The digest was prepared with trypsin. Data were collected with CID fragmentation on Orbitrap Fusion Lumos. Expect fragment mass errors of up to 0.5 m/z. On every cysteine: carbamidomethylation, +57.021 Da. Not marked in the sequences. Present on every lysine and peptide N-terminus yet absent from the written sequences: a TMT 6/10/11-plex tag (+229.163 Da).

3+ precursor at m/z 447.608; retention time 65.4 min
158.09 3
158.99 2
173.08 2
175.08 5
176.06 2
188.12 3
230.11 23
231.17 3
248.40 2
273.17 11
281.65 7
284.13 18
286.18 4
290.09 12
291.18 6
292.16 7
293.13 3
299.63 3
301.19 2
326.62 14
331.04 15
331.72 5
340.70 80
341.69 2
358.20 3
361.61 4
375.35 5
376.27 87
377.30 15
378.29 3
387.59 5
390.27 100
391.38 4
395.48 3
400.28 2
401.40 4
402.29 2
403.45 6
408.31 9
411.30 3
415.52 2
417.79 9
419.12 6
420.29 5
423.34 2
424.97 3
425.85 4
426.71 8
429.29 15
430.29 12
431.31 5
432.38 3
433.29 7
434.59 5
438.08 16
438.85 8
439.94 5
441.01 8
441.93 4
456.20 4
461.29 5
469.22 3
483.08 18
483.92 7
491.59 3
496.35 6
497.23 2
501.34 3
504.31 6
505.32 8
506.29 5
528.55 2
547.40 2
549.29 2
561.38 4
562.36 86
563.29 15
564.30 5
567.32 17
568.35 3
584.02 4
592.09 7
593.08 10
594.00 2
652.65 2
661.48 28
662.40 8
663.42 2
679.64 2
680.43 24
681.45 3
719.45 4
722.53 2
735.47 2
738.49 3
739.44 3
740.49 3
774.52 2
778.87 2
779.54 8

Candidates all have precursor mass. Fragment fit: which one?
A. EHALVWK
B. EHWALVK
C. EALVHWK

A, i.e. EHALVWK. Matched b and y ions: 18 for A, 9 for B and 9 for C.

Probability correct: 0.99
Fragment matches:
b3++ 284.13
b4++ 340.70
y1+ 376.27
y1+ isotope 377.30
b5++ 390.27
b2+ 496.35
b2+ isotope 497.23
y2+ 562.36
y2+ isotope 563.29
b3+ 567.32
b3+ isotope 568.35
y3+ 661.48
b4+ 680.43
b4+ isotope 681.45
y4+ 774.52
b5+ 779.54